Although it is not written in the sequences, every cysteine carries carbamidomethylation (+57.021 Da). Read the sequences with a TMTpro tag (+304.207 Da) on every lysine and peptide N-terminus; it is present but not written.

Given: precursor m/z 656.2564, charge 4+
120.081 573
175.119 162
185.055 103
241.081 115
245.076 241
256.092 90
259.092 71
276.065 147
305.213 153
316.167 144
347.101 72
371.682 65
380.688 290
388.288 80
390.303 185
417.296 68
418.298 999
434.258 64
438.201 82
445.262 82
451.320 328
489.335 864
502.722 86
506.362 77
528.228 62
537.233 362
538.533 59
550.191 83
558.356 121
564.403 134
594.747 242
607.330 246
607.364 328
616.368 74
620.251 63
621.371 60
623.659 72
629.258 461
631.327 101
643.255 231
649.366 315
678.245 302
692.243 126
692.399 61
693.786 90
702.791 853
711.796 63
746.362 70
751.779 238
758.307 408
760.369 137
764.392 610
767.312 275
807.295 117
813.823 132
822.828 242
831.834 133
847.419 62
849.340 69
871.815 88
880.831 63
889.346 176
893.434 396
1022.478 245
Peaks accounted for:
  175.119 y1 +R
  445.262 y4 +GGR
  631.327 y6 +GE
  316.167 y6(2+)
  760.369 y7 +E
  380.688 y7(2+)
  438.201 y8(2+) +D
  502.722 y9(2+) +E
  418.298 b1 +I
  489.335 b2 +A
  649.366 b3 +C
  764.392 b4 +D
  893.434 b5 +E
  1022.478 b6 +E
  371.682 y7-H2O(2+)
  537.233 y10-H3PO4(2+)
  594.747 y11-H3PO4(2+)
  678.245 y12-H3PO4(2+)
  751.779 y13-H3PO4(2+)
  880.831 y15-H3PO4(2+)
  390.303 a1
  621.371 a3
  241.081 int(EE-H2O)
  245.076 int(DE)
  259.092 int(EE)
  276.065 int(CD)
  347.101 int(ACD)
  120.081 Imm-F
  305.213 tag ion
Peptide call: IACDEEFS[+79.9663]DS[+79.9663]EDEGEGGRR (99%)
Elemental formula: C92[13C]7H155N27[15N]2O48P2S
Monoisotopic mass: 2620.9951 Da
Cleavages seen: 12 of 18
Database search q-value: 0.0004
From protein: Histone deacetylase 2 (HDAC2, Q92769)
Order taken from the database: F7-S10, G14-E15, G16-R18

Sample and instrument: The sample was obtained from Homo sapiens. Sample details: run type: fraction series; extract: Fe-NTA phosphopeptide enrichment; fraction: 17. The digesting enzyme was trypsin. The fragmentation method was HCD, and the measurements were made on Orbitrap Ascend.